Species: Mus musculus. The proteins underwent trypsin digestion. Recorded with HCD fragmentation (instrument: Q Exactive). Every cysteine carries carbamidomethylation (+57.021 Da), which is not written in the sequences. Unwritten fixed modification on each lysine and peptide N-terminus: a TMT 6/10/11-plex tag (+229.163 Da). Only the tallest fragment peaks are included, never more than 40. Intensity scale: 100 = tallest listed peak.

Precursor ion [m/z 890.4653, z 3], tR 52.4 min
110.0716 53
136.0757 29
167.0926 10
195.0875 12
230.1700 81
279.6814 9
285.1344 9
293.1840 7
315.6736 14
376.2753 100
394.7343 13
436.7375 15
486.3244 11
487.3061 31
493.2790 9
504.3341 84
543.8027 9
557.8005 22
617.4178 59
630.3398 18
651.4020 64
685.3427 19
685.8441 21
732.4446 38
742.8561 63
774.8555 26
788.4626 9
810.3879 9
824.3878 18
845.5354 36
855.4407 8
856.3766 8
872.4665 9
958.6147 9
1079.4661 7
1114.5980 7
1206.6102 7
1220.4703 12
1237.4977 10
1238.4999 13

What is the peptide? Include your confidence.
ERDLELEM[Oxidation]GDDYILDLQK
Certainty: 0.99

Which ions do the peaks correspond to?
376.2753	y1
504.3341	y2
230.1700	intact tag
617.4178	y3
732.4446	y4
845.5354	y5
487.3061	y2-NH3
136.0757	immonium Y
774.8555	b11++
557.8005	b7++
630.3398	b3
436.7375	b5++
315.6736	b3++
486.3244	y2-H2O
872.4665	b5
958.6147	y6
493.2790	b6++
855.4407	b5-NH3
1114.5980	b7